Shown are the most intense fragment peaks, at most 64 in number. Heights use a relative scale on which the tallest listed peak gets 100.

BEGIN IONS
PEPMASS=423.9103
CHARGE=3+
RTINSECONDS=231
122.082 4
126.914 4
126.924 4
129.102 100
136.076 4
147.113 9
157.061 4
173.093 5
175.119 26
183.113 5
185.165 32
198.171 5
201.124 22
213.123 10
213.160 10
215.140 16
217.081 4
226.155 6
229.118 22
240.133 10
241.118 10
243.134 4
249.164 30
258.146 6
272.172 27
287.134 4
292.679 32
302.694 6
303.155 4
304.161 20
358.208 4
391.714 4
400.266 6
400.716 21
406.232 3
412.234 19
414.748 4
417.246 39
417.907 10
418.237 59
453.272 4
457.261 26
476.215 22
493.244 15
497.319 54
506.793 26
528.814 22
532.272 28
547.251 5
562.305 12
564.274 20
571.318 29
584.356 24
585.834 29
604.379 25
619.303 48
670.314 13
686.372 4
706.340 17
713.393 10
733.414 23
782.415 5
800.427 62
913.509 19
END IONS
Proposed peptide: KEVISESPKPR 99%
PTMs: none
Intensity explained: 53%
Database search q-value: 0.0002
Species: Stylophora pistillata
Precursor neutral mass: 1268.709 Da
Order not fixed by the main ion series: none
Labelled peaks: 175.119 [y1]; 183.113 [IS-H2O internal]; 185.165 [VI-CO internal]; 201.124 [IS internal]; 213.160 [VI internal]; 217.081 [SE internal]; 226.155 [PK internal]; 229.118 [EV internal]; 240.133 [b2-H2O]; 241.118 [b2-NH3]; 249.164 [y4^2]; 258.146 [b2]; 272.172 [y2]; 292.679 [y5^2]; 391.714 [y7-H2O^2]; 400.266 [y3]; 400.716 [y7^2]; 417.907 [prec-H2O^3]; 418.237 [prec-NH3^3]; 453.272 [b4-NH3]; 457.261 [y8^2]; 497.319 [y4]; 506.793 [y9^2]; 562.305 [y10-H2O^2]; 571.318 [y10^2]; 584.356 [y5]; 686.372 [b6]; 713.393 [y6]; 782.415 [y7-H2O]; 800.427 [y7]; 913.509 [y8]

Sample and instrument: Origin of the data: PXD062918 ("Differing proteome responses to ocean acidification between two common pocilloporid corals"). The material is from Stylophora pistillata. Enzyme: trypsin. The technique used to fragment the peptides was HCD.